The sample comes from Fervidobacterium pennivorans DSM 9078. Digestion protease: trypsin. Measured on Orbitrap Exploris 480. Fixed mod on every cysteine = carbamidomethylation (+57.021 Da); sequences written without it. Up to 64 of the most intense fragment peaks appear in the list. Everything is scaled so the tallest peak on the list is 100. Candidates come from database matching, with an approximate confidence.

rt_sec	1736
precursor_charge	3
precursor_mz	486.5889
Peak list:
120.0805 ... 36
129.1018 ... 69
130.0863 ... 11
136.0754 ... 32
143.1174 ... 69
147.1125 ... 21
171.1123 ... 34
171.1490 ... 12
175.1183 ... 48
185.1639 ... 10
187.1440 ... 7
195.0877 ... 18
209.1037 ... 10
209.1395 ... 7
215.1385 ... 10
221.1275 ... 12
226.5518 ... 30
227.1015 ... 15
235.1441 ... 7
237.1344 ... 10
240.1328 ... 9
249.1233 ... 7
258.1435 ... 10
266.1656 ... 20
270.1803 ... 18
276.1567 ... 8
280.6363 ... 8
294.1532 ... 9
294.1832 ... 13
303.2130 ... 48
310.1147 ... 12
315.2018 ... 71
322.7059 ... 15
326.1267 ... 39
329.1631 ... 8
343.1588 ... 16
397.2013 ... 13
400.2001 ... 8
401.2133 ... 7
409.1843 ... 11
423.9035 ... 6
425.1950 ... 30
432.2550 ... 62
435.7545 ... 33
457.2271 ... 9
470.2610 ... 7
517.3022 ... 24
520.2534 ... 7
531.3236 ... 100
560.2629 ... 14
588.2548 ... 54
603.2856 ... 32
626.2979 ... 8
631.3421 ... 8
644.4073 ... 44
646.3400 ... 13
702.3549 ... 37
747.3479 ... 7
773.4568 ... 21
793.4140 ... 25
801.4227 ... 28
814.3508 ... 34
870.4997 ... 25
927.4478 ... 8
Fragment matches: 175.1183 y1 +R, 303.2130 y2 +K, 432.2550 y3 +E, 531.3236 y4 +V, 266.1656 y4++, 644.4073 y5 +I, 322.7059 y5++, 870.4997 y7 +PE, 435.7545 y7++, 423.9035 y10+++ +HVY, 326.1267 b3 +MGH, 425.1950 b4 +V, 588.2548 b5 +Y, 343.1588 b6++ +P, 814.3508 b7 +E, 397.2013 a4, 560.2629 a5, 195.0877 int. GH, 209.1395 int. HV-CO, 227.1015 int. PE, 237.1344 int. HV, 240.1328 int. EK-H2O, 258.1435 int. EK, 294.1532 int. GHV, 136.0754 Y immonium
First choice: MGHVYPEIVEKR, confident
Mods: none; Elemental formula: C65H104N18O18S; Calculated mass: 1456.7497 Da; Intensity explained: 49%; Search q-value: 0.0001; Protein: Alanine--tRNA ligase (alaS, H9U9P0); Position in protein: 335-346; Species: Fervidobacterium pennivorans; Observed mass: 1456.745 Da
Apparently also in the isolation window: GIVVGHDFK (2+), giving 147.1125 y1, 171.1123 b2, 270.1803 b3, 603.2856 y5, 702.3549 y6, 801.4227 y7